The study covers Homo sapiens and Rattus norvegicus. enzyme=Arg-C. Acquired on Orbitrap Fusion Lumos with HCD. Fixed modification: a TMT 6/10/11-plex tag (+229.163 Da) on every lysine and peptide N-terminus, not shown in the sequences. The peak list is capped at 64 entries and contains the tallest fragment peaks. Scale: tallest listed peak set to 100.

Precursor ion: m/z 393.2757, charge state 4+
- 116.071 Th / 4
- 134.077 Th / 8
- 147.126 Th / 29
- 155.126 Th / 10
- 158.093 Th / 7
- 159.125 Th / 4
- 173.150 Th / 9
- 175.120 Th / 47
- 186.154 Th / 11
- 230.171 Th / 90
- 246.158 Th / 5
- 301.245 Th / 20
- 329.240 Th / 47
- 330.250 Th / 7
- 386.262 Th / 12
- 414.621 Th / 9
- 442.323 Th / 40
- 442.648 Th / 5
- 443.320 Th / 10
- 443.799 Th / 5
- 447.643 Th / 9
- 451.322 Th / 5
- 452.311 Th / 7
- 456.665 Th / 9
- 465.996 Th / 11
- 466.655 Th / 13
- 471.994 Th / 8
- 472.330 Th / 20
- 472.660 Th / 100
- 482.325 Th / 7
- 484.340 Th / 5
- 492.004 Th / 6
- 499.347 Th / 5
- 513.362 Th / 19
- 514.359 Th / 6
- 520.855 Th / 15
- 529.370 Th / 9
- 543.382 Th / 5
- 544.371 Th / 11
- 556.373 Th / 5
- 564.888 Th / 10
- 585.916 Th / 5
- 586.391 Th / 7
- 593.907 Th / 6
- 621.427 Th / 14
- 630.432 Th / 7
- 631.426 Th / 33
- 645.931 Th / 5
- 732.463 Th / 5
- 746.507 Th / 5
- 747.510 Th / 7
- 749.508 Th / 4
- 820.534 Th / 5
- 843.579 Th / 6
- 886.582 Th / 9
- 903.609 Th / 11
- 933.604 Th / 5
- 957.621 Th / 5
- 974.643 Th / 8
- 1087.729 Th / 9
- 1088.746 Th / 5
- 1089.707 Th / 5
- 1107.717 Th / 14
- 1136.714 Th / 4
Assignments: 158.093 [y1-NH3]; 175.120 [y1]; 230.171 [whole tag]; 246.158 [y2]; 301.245 [a1]; 329.240 [b1]; 414.621 [y7+++]; 442.323 [b2]; 465.996 [b7+++]; 472.330 [y4-NH3++]; 484.340 [b5++]; 513.362 [b3]; 520.855 [y5-NH3++]; 529.370 [y5++]; 556.373 [y6-NH3++]; 564.888 [y6++]; 586.391 [y3-NH3]; 621.427 [y7++]
First choice: VIAPKKAR
Match probability: 0.99
Close rivals: none found
Mods: only the fixed ones
Formula: C64[13C]12H135N16[15N]3O15
Precursor error: +2.4 ppm
Bonds covered: 6 of 7
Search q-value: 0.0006
Precursor neutral mass: 1569.074 Da
Stretches of unproven order: P4-K5